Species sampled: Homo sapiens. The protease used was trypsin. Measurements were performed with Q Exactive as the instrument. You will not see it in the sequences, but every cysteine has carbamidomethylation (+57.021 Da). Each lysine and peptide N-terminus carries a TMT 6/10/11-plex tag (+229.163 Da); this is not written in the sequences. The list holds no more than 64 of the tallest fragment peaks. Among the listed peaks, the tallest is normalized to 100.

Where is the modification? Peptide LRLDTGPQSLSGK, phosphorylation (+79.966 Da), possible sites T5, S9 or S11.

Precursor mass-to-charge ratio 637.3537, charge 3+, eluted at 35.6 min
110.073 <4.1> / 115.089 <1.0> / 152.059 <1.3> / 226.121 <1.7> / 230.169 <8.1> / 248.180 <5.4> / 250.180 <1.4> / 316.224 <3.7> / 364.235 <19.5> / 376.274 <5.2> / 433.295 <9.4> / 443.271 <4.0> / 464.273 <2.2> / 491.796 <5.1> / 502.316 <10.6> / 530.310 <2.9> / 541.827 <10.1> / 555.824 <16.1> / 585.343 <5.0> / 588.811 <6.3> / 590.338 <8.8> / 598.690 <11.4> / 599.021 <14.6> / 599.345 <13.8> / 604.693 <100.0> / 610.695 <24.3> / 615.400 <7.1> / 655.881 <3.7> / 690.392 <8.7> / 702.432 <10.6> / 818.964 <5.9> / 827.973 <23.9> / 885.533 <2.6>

The modified site is S11, giving LRLDTGPQSLS[Phospho]GK. Placement on S11 fits b9^2+ at 599.345 and b10^2+ at 655.881; placement on S9 does not. S11, not T5, is consistent with b7^2+ at 491.796, b8^2+ at 555.824 and b9^2+ at 599.345.

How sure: secure, 98%
Annotated peaks: 230.17 cleaved tag, 250.18 b2^2+, 364.24 b4^2+, 376.27 y1, 433.30 y2, 443.27 b6^2+, 464.27 y7-98^2+, 491.80 b7^2+, 502.32 y3-98, 555.82 b8^2+, 590.34 b9-18^2+, 599.35 b9^2+, 604.69 parent-98^3+, 615.40 y4-98, 655.88 b10^2+, 690.39 b11-98^2+, 702.43 y5-98, 885.53 b6